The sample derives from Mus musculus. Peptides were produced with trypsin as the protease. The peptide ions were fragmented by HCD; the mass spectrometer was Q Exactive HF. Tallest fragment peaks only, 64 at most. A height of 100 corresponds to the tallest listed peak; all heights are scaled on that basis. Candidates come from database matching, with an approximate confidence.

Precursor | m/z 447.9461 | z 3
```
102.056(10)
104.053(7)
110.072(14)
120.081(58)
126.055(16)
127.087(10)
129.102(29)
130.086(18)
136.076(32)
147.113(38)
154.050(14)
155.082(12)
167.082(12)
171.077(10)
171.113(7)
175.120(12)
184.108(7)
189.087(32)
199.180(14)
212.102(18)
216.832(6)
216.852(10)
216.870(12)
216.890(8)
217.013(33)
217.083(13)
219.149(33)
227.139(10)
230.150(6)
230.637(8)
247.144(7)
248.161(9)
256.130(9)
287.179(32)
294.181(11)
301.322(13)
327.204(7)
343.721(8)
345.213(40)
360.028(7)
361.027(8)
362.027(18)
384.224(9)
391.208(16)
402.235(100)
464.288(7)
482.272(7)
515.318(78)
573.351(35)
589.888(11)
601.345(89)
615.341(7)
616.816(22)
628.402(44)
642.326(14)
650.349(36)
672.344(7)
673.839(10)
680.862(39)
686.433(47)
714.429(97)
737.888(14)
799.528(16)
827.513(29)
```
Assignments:
y1 +K 147.113
y2 +T 248.161
y3 +P 345.213
y4 +G 402.235
y5 +L 515.318
y6 +I 628.402
y11^2 589.888
b3 +YAR 391.208
b5 +PI 601.345
b6 +I 714.429
b7 +I 827.513
y1-H2O 129.102
y1-NH3 130.086
y2-H2O 230.150
y3-H2O 327.204
y4-H2O 384.224
a5 573.351
a6 686.433
internal-GP-CO 127.087
internal-GP 155.082
internal-LG 171.113
internal-GPT 256.130
imm(Y) 136.076
Candidate: YARPIIILGPTK
Posterior probability: 99%
PTMs: none | Chemical formula: C64H108N16O15 | Mass error: -1.1 ppm | Matched intensity: 55% | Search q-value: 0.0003 | Protein: Disks large homolog 4 (Dlg4, Q62108) | Location: 533-544 | Protein's organism: Mus musculus | Termini: one end was not made by the enzyme | Residues the ladder does not order: A2-R3, P4-I5